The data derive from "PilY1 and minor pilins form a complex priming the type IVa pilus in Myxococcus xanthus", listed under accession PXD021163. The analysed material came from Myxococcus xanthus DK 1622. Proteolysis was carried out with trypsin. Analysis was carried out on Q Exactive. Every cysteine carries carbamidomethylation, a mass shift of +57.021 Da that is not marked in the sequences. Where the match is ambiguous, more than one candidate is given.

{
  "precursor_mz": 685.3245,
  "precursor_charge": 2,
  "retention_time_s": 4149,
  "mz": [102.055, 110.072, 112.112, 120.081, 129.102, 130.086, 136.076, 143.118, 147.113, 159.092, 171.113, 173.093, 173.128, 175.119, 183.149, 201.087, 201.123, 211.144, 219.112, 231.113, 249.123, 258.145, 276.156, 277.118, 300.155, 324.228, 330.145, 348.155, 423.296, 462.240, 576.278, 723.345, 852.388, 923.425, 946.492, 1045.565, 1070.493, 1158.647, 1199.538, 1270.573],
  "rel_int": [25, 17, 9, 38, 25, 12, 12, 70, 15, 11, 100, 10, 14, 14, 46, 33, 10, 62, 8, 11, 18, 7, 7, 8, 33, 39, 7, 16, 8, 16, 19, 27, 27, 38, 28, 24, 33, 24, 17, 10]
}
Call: VAEFAEFNWEK (0.99)
Modifications: none
Formula: C65H88N14O19
Monoisotopic mass: 1368.6350 Da
Bond coverage: 9 of 10
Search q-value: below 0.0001
Species: Myxococcus xanthus
Observed mass: 1368.634 Da
Fragment assignments: {"y(1)+": 147.113, "y(2)+": 276.156, "y(4)+": 576.278, "y(5)+": 723.345, "y(6)+": 852.388, "y(7)+": 923.425, "y(8)+": 1070.493, "y(9)+": 1199.538, "y(10)+": 1270.573, "b(2)+": 171.113, "b(3)+": 300.155, "y(1)-H2O+": 129.102, "y(1)-NH3+": 130.086, "y(2)-H2O+": 258.145, "a(2)+": 143.118, "internal AE-CO": 173.093, "internal AE": 201.087, "internal FA": 219.112, "internal EF-CO": 249.123, "internal EF": 277.118, "internal AEF-H2O": 330.145, "internal AEF": 348.155, "immonium E": 102.055, "immonium F": 120.081, "immonium W": 159.092}